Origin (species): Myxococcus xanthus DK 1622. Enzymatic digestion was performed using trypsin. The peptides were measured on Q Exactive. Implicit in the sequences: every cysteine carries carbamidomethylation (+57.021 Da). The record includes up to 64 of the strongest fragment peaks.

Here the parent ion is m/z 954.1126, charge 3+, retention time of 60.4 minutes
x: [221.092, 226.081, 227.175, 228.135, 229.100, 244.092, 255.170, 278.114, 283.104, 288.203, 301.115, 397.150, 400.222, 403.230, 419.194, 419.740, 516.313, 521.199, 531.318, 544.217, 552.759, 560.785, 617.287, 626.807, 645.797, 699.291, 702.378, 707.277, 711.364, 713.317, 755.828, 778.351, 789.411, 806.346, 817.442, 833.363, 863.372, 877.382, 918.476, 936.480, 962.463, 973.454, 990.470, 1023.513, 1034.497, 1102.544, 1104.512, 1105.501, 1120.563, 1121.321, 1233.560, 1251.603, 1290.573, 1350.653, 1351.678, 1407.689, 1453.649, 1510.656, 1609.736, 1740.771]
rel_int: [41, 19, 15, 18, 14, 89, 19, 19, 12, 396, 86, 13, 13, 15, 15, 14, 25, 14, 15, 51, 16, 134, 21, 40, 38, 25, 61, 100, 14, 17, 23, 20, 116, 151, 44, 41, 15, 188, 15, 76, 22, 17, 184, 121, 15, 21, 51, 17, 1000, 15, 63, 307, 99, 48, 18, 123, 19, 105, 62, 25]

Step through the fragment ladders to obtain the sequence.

The precursor appears at m/z 954.1126 with charge 3+; its neutral mass is 2859.316 Da.

With water plus a proton (19.018) as the starting point, the y ladder from the C-terminus reads:
y2 288.203: +269.185 = possibly L/I + R (order not shown)
y3 403.230: +115.027 = D
y4 516.313: +113.083 = L/I
y? 702.378: +186.065 = possibly W, or A + D, or E + G (order not shown)
y? 789.411: +87.033 = S
y? 936.480: +147.069 = F
y? 1023.513: +87.033 = S
y? 1120.563: +97.050 = P
y? 1251.603: +131.040 = M
y? 1350.653: +99.050 = V
y? 1407.689: +57.036 = G
Delta mass, final y ion to intact peptide (MH+): 1452.63 = an unread stretch

b ladder, read from the N-terminal end, beginning with a proton (1.007):
b? 397.150: +396.143 = an unread stretch
b? 544.217: +147.067 = F
b? 707.277: +163.060 = Y
b? 806.346: +99.069 = V
b? 877.382: +71.036 = A
b? 990.470: +113.088 = L/I
b? 1104.512: +114.042 = N
b? 1233.560: +129.048 = E
b? 1290.573: +57.013 = G
b? 1453.649: +163.076 = Y
b? 1510.656: +57.007 = G
b? 1609.736: +99.080 = V
b? 1740.771: +131.035 = M

Reading, N- to C-terminus: <396.143>FYVALNEGYGVMPSFS<186.065>LD<269.185> (unresolved stretches are given as masses). Mass does not tell L from I, so L stands for either.

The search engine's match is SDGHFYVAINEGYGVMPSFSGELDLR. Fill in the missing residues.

396.143: SDGH, 396.139 by calculation
186.065: GE, 186.064 by calculation
269.185: LR, 269.185 by calculation
The whole peptide comes to 2859.317 Da, against 2859.316 measured.

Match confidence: 99%
Assignments: y(10) (1120.563) | y(2) (288.203) | y(11) (1251.603) | b(8) (877.382) | b(9) (990.470) | b(7) (806.346) | y(10)^2 (560.785) | y(13) (1407.689) | y(9) (1023.513) | y(7) (789.411) | b(14) (1510.656) | b(6) (707.277) | b(12) (1290.573) | int(NE) (244.092) | int(NEG) (301.115) | y(8) (936.480) | b(11) (1233.560) | b(15) (1609.736) | y(6) (702.378) | b(10) (1104.512) | b(5) (544.217) | y(12) (1350.653) | int(GY) (221.092) | b(12)^2 (645.797) | b(16) (1740.771) | y(4) (516.313) | b(14)^2 (755.828) | b(11)^2 (617.287) | y(10)-18 (1102.544) | a(7) (778.351) | int(NE-18) (226.081) | int(GYG) (278.114) | b(13) (1453.649) | int(IN) (228.135) | b(10)^2 (552.759) | int(PSFS) (419.194) | y(8)-18 (918.476) | y(3) (403.230) | int(MP) (229.100) | b(4) (397.150) | int(NEG-18) (283.104)